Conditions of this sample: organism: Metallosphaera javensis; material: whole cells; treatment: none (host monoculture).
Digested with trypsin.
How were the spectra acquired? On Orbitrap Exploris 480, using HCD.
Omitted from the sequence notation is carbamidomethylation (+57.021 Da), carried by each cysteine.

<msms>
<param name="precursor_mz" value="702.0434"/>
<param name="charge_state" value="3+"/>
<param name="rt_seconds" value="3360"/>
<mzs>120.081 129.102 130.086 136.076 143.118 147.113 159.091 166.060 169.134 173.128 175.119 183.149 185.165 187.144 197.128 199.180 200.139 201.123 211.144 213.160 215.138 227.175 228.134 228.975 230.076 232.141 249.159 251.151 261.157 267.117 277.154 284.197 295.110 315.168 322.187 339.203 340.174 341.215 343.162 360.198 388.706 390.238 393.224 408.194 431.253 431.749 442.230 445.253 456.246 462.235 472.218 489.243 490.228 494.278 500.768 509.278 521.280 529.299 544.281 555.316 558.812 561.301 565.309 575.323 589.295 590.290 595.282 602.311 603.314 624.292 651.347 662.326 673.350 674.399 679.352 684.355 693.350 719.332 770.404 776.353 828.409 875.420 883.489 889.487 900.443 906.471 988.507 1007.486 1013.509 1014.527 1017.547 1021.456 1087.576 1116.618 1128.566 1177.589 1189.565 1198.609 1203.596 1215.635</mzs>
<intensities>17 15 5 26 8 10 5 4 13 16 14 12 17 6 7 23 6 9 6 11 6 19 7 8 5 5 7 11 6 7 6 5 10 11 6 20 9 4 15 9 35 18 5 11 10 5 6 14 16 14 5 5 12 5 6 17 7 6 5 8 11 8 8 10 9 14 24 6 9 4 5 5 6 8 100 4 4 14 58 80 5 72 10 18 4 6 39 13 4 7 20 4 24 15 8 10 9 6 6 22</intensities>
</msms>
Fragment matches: y1 at 175.119 | y2 at 232.141 | y3 at 360.198 | y4 at 489.243 | y5 at 590.290 | y6 at 719.332 | y9 at 988.507 | y10 at 1087.576 | y11 at 1215.635 | y14^2 at 770.404 | b2 at 251.151 | b3 at 322.187 | b4 at 393.224 | b5 at 494.278 | b6 at 565.309 | b7 at 679.352 | b8^2 at 388.706 | b9 at 889.487 | b9^2 at 445.253 | b10 at 1017.547 | b10^2 at 509.278 | b11 at 1116.618 | b11^2 at 558.812 | y4-17 at 472.218 | y11-17 at 1198.609 | b7-17 at 662.326 | b10-17^2 at 500.768 | AATA internal at 315.168 | PLQ internal at 339.203
Top candidate: IHAATANPLQVVVAETEQGR
Estimated probability: 99%
Chemical formula: C90H150N28O30; Error: +0.5 ppm; Backbone bonds with an ion: 16 of 19; Order not shown by the fragments: I1-H2, V12-A14
Probable second peptide in the scan: IIYMLPGSPDAVK/2 at m/z 702.38, with y1 at 147.113 | b2 at 227.175 | b3 at 390.238 | b4 at 521.280 | y5 at 529.299 | y7 at 673.350 | y9 at 883.489 | y10 at 1014.527 | y11 at 1177.589